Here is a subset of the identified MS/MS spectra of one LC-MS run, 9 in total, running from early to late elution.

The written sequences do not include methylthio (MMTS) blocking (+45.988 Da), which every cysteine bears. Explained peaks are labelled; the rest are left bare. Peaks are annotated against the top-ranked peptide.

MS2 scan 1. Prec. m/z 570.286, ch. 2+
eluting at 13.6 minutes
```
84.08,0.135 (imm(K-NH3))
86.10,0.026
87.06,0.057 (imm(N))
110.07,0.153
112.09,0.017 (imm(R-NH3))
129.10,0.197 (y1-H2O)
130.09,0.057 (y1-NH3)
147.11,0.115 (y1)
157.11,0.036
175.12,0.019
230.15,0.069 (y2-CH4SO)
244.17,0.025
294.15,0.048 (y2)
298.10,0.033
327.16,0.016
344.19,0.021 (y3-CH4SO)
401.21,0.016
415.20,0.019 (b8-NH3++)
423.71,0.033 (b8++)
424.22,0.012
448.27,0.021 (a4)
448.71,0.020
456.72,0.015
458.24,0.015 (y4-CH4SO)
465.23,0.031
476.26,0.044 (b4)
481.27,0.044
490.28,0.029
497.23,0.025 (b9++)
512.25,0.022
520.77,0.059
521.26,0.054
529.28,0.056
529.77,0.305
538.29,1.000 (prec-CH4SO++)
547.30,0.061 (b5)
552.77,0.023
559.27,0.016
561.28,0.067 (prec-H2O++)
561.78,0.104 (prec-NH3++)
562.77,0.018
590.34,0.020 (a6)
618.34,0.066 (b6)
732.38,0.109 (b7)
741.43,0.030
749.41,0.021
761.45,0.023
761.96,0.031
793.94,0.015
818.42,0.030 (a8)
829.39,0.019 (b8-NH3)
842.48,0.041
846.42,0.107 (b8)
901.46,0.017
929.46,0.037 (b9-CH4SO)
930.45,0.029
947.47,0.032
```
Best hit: RYGVAANNM(ox)K - high
Monoisotopic mass: 1138.5553 Da
Observed mass: 1138.557 Da

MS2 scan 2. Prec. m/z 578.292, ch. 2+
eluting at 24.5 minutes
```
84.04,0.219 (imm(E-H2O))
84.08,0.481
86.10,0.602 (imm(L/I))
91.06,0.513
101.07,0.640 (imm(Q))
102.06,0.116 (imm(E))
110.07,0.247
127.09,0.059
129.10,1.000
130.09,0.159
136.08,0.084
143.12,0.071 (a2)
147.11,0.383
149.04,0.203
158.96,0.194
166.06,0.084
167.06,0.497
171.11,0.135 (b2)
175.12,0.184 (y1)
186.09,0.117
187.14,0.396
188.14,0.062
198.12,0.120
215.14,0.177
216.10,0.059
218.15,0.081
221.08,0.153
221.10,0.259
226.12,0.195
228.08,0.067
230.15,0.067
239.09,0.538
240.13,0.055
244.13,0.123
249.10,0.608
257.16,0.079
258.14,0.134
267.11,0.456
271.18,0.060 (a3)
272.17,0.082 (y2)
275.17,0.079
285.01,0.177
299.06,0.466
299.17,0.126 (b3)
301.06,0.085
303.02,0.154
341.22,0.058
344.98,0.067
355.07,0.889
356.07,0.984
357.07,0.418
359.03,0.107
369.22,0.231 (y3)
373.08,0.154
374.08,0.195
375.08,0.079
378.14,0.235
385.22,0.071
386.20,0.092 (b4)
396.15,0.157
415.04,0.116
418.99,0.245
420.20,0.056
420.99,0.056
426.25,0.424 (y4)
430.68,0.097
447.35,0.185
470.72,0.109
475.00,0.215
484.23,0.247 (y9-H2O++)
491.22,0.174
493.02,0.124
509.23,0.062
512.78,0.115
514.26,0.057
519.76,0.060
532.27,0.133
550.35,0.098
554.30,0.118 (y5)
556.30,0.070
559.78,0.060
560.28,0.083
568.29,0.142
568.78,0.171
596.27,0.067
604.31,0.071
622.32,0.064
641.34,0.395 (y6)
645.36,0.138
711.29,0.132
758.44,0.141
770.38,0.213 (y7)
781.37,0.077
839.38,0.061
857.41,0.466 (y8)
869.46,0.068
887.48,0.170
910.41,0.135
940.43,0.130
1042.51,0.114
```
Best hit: LGQSESQGPPR - high
Monoisotopic mass: 1154.5680 Da
Observed mass: 1154.569 Da

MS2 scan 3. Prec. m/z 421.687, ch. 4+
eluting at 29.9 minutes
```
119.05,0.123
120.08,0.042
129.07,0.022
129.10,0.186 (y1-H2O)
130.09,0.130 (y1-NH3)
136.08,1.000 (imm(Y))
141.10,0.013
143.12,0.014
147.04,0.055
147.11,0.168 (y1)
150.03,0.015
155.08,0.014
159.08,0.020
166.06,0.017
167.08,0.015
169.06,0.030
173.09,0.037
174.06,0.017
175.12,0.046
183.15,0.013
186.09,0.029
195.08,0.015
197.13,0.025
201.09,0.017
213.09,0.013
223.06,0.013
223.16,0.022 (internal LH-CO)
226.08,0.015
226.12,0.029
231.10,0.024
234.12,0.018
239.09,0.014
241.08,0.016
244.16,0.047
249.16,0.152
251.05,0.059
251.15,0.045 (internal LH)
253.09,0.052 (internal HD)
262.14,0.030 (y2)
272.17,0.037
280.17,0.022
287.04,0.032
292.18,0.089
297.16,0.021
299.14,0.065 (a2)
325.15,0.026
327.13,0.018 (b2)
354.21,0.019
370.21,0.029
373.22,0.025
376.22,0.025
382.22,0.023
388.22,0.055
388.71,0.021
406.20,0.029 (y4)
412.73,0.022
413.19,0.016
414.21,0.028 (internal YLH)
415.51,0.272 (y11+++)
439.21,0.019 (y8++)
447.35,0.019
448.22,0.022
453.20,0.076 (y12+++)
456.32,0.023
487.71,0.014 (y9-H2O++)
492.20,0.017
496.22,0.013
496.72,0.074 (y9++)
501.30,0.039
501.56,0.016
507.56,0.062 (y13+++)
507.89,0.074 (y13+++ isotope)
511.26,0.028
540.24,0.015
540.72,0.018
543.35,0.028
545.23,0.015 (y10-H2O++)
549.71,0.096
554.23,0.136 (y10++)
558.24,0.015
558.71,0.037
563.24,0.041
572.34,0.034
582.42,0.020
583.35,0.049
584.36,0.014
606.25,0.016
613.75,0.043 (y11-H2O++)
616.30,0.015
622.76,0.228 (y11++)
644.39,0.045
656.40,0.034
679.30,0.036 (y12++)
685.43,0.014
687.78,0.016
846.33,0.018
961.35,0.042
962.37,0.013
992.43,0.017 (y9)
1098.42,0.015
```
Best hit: YYLHDDREGEGSDK - high
Monoisotopic mass: 1682.7172 Da
Observed mass: 1682.719 Da

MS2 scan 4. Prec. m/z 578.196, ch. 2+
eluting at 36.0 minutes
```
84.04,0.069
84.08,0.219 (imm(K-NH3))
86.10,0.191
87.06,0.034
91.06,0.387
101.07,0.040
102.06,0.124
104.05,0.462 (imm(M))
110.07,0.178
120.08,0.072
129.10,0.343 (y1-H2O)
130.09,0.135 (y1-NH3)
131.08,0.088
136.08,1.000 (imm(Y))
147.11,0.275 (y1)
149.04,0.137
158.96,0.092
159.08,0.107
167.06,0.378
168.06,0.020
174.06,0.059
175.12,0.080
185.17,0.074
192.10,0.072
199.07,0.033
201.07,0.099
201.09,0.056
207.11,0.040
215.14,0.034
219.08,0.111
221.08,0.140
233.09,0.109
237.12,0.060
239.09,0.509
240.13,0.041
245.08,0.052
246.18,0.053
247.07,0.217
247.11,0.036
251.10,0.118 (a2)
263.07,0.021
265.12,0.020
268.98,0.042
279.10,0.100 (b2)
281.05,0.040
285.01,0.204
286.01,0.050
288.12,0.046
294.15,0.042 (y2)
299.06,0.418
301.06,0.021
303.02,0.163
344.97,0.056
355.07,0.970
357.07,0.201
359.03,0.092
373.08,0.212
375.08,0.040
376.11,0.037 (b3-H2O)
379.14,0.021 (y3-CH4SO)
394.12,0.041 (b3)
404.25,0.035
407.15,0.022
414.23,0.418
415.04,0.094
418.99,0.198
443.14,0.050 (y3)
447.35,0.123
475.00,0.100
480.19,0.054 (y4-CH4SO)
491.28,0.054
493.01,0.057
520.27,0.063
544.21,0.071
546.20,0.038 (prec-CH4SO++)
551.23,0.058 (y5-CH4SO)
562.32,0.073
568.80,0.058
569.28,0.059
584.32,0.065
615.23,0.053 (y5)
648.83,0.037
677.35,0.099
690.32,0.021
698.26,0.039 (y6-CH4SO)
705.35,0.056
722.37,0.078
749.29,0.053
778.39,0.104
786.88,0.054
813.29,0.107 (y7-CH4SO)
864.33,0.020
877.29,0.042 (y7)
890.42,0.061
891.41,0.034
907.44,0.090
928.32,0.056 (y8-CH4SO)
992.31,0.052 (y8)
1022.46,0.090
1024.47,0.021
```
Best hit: YDDM(ox)ATCM(ox)K - high
Monoisotopic mass: 1154.3752 Da
Observed mass: 1154.377 Da
Probably co-isolated: MDETDASSAVK (2+, m/z 577.26): y2 246.18, b2 247.07, y4 404.25, y5 491.28, y6 562.32, y7 677.35, y8 778.39, y9 907.44, y10 1022.46

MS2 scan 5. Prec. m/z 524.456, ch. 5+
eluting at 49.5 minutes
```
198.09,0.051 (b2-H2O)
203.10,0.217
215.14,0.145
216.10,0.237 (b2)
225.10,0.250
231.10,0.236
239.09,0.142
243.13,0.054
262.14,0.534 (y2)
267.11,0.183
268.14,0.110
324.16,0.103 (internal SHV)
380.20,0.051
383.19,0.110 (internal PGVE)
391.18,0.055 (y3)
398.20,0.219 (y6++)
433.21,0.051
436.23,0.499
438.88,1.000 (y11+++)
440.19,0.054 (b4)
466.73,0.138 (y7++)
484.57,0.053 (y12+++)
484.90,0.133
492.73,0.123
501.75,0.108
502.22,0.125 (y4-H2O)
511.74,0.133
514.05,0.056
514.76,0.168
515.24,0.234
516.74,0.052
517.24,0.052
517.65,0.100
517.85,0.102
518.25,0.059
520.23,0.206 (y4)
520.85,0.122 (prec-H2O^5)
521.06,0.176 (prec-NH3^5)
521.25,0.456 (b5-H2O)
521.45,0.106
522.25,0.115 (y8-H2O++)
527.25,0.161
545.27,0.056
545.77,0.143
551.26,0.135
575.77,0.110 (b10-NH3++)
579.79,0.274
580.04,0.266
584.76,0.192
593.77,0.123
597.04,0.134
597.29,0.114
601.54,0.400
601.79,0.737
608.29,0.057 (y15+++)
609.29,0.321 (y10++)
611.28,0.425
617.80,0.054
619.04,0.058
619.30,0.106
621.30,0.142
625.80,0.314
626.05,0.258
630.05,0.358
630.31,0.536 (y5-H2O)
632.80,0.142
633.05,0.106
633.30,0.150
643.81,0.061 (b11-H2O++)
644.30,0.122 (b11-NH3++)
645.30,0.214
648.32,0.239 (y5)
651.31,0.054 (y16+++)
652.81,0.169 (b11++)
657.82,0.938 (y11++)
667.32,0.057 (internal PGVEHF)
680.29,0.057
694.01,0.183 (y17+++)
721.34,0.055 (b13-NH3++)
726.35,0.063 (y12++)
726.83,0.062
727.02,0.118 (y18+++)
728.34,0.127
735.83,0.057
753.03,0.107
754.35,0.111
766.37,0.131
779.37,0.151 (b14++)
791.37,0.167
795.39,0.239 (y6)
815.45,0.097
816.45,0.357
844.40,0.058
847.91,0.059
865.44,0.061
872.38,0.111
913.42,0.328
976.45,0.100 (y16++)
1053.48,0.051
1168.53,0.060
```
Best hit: TNSHVKEELEHPGVEHFKEEDK - high
Monoisotopic mass: 2617.2409 Da
Observed mass: 2617.244 Da

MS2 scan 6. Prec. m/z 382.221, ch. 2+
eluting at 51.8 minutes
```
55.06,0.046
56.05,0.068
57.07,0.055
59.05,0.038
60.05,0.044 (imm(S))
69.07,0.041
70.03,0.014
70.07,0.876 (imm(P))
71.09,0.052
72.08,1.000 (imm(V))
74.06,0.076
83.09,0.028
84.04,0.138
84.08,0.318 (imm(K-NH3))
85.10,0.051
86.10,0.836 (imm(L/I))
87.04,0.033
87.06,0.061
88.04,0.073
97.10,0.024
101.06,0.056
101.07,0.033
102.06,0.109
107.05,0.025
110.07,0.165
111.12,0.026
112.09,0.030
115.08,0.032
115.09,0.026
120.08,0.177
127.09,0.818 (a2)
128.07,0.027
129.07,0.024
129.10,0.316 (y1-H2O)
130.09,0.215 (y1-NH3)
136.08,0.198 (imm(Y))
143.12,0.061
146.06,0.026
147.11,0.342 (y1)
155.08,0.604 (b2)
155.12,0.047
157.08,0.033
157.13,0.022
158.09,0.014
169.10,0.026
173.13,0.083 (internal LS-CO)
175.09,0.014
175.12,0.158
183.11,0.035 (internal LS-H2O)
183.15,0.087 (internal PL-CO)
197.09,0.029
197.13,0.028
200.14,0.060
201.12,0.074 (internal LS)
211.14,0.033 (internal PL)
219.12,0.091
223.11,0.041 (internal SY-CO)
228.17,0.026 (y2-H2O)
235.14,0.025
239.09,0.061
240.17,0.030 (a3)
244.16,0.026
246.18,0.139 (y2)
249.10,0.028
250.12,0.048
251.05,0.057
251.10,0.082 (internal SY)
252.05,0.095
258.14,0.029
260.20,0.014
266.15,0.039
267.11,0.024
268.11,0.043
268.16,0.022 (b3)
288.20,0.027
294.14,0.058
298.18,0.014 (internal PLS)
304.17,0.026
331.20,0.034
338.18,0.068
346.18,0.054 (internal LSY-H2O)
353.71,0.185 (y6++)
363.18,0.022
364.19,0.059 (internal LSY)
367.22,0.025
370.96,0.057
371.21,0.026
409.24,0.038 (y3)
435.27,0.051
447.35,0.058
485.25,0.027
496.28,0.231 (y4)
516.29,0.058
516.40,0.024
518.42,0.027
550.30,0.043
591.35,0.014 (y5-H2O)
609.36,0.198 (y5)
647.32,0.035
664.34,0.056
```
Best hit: GPLSYVK - high
Monoisotopic mass: 762.4276 Da
Observed mass: 762.427 Da

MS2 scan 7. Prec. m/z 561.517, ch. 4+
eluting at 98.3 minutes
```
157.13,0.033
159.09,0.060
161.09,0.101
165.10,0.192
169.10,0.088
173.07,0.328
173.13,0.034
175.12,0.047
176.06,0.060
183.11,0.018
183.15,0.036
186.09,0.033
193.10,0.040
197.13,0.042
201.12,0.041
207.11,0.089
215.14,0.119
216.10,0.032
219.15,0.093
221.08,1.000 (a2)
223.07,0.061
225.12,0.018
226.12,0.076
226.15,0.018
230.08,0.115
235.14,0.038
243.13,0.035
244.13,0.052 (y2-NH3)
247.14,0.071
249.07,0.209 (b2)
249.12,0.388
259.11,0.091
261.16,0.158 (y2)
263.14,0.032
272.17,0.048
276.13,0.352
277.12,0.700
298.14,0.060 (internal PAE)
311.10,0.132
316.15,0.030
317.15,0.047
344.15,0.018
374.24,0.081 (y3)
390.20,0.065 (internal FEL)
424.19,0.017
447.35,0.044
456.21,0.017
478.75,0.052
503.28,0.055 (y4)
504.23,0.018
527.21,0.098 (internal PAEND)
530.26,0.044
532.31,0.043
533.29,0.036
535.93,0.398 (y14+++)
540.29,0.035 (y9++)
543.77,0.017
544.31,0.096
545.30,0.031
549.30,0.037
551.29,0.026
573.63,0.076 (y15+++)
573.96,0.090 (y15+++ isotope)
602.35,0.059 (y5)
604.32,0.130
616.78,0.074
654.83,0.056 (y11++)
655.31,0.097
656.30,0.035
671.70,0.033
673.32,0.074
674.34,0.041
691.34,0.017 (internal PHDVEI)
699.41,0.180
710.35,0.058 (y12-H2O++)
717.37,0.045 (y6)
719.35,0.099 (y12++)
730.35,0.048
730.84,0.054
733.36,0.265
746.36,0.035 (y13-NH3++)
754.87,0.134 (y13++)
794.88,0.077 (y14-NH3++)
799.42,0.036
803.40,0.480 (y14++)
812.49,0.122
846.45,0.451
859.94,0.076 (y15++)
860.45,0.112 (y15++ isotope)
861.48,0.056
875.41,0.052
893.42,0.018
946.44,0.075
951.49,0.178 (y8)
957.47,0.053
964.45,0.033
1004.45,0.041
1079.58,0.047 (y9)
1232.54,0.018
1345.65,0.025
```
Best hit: CVFELPAENDKPHDVEINK - high
Monoisotopic mass: 2242.0398 Da
Observed mass: 2242.039 Da

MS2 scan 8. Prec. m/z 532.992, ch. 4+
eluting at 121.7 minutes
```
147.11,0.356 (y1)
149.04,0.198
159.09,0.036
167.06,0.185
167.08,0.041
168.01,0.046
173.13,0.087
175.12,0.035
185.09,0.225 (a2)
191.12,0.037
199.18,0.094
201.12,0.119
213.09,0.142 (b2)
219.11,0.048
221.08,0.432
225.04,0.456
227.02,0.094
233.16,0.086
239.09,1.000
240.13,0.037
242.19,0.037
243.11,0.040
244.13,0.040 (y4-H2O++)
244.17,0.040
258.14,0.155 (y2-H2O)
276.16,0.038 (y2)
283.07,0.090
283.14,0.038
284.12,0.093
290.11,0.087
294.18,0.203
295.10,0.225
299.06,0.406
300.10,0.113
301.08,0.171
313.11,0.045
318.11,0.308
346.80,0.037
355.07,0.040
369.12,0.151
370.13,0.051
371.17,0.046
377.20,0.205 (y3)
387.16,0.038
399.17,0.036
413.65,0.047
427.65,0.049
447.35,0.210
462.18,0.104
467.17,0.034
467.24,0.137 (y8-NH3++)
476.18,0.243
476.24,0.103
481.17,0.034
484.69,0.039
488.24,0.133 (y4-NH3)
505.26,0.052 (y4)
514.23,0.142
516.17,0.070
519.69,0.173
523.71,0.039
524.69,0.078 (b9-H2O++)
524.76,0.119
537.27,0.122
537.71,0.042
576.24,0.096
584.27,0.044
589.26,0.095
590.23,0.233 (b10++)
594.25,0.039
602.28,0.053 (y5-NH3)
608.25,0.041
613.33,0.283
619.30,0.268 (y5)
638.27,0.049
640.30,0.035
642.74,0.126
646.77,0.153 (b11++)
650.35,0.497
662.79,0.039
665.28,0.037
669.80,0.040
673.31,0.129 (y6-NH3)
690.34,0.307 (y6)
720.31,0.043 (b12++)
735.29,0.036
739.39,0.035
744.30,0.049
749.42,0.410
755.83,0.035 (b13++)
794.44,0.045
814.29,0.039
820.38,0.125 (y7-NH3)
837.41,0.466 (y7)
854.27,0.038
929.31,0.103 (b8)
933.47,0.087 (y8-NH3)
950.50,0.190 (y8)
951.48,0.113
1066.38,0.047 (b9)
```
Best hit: DPDDHTVCHLLFANQTEK - high
Monoisotopic mass: 2127.9354 Da
Observed mass: 2127.939 Da

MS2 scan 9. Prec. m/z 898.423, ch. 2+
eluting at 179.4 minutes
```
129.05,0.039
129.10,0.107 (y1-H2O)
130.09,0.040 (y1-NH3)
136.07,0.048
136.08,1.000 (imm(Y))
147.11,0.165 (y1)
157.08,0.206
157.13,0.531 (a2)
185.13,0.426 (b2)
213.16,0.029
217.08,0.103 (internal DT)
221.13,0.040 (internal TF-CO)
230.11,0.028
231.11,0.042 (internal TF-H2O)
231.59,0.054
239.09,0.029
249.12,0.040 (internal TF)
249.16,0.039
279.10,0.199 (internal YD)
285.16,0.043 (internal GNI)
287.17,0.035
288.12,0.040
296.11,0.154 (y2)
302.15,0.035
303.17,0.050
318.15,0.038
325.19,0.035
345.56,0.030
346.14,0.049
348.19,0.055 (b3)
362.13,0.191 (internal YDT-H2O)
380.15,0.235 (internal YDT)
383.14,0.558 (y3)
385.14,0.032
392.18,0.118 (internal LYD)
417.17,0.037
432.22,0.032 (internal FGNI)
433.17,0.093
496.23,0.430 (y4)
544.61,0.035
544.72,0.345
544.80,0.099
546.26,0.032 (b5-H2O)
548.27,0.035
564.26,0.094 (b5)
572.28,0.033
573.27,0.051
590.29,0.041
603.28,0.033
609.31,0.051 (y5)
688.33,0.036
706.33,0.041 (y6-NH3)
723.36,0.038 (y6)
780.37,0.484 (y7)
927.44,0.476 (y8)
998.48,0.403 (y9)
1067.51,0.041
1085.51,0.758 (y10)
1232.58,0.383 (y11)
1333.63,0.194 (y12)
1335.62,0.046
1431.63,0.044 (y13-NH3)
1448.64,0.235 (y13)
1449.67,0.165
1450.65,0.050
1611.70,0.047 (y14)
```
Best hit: ALYDTFSAFGNILSCK - high
Monoisotopic mass: 1794.8321 Da
Observed mass: 1794.831 Da

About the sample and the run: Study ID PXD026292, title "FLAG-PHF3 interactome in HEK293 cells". Sample source (organism): Homo sapiens. Experimental condition: strain: HEK293T; material: cells (anti-FLAG immunoprecipitate); time: 48 h after transfection. Proteolysis was carried out with trypsin. Acquired on Q Exactive with HCD.